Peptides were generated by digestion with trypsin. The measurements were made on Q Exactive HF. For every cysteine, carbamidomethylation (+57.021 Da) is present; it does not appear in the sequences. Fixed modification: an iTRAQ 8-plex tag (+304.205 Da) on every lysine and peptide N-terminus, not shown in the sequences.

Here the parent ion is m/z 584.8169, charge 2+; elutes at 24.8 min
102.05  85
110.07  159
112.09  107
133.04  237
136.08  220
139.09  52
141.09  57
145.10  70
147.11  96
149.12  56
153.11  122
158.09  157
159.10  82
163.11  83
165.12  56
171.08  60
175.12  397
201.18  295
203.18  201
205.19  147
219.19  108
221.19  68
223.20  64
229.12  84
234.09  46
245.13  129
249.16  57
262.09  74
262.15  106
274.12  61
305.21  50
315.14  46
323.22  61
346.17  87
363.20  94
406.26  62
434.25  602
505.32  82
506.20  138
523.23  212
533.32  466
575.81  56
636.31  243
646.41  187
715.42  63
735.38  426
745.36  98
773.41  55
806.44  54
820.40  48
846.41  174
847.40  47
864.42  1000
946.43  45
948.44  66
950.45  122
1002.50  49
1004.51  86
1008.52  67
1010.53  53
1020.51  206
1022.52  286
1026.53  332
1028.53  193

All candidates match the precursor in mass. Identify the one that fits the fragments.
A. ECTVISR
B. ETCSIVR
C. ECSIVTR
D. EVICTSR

Answer: D
b and y ions with a match: 4 for A, 3 for B, 3 for C and 10 for D.

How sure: 99%
Fragment ions: b1+ 434.25, b2+ 533.32, y6+ 735.38, y1+ 175.12, y5+ 636.31, immonium C(cam) 133.04, y4+ 523.23, b3+ 646.41, y1-NH3+ 158.09, y4-NH3+ 506.20, y2-NH3+ 245.13, immonium R-NH3 112.09, y2+ 262.15, y3+ 363.20, y3-NH3+ 346.17, immonium E 102.05, a2+ 505.32, a1+ 406.26, p-H2O++ 575.81, b4+ 806.44